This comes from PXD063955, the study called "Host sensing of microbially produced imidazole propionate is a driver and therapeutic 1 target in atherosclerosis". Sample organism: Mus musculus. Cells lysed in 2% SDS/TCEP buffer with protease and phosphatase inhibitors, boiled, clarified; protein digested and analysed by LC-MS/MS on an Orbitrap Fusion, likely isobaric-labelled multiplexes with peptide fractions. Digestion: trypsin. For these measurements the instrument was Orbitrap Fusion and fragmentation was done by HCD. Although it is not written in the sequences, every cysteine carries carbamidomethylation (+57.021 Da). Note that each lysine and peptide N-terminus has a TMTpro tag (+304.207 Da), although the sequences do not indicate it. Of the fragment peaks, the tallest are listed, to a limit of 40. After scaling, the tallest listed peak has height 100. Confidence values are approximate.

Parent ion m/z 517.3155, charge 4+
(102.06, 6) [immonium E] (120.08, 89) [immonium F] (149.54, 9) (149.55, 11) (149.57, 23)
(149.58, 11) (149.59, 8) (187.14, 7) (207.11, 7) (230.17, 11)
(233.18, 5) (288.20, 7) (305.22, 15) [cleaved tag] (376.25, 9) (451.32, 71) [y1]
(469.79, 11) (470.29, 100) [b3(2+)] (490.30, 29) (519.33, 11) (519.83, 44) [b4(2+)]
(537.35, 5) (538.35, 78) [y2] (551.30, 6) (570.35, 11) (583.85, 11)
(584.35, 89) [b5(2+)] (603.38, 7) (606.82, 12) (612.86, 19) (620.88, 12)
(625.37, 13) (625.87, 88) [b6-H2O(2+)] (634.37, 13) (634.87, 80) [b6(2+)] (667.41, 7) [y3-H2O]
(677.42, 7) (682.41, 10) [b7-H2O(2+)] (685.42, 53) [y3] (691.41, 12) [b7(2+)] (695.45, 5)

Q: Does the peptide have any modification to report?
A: None to report.

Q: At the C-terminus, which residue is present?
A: It is lysine (K).

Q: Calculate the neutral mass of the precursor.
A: The m/z less the proton mass (1.00728), all multiplied by 4, is 2065.233 Da.

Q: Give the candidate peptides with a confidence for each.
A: KSDVETIFSK
Assignment confidence: confident
Could also be: none

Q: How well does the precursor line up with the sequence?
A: Referenced to the computed m/z of 517.3133, the error is +4.3 ppm.

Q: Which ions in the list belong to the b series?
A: b3, b4, b5, b6 and b7.

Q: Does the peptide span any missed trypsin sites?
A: 1, located after K1.

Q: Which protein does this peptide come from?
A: RNA-binding protein Raly (Raly, Q64012), residues 35 to 44.